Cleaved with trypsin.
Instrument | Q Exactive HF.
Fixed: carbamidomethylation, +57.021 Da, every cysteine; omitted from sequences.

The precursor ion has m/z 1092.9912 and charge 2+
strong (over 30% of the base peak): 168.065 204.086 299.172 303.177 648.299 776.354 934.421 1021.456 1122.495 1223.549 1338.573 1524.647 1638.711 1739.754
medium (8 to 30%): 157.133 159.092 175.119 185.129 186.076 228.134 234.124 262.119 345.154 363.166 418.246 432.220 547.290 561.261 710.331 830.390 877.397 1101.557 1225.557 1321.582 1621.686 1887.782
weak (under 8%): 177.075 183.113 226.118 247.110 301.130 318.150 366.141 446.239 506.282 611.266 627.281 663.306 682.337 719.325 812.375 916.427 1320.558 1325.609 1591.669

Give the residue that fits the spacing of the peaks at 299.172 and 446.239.
The step is 147.067; phenylalanine (F) has residue mass 147.068 and matches it.

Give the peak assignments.
  175.12 y1
  303.18 y3
  432.22 y4
  561.26 y5
  648.30 y6
  719.33 y7
  776.35 y8
  877.40 y9
  934.42 y10
  1021.46 y11
  1122.50 y12
  1223.55 y13
  1338.57 y14
  1524.65 y15
  1638.71 y16
  1739.75 y17
  185.13 b2
  299.17 b3
  446.24 b4
  547.29 b5
  1320.56 y14-H2O
  1621.69 y16-NH3
  830.39 b7-NH3
  157.13 a2
  418.25 a4
  228.13 int. LN
  234.12 int. NF-CO
  262.12 int. NF
  301.13 int. NW
  345.15 int. NFT-H2O
  363.17 int. NFT
  159.09 imm W

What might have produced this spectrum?
ALNFTNWDTTSGTGASEEGAR
P(correct): 99%
Other contenders: none

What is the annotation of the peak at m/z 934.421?
Ion y10 is the peak at m/z 934.421: the last 10 residues (GTGASEEGAR), charge 1+.

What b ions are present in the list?
b2, b3, b4 and b5.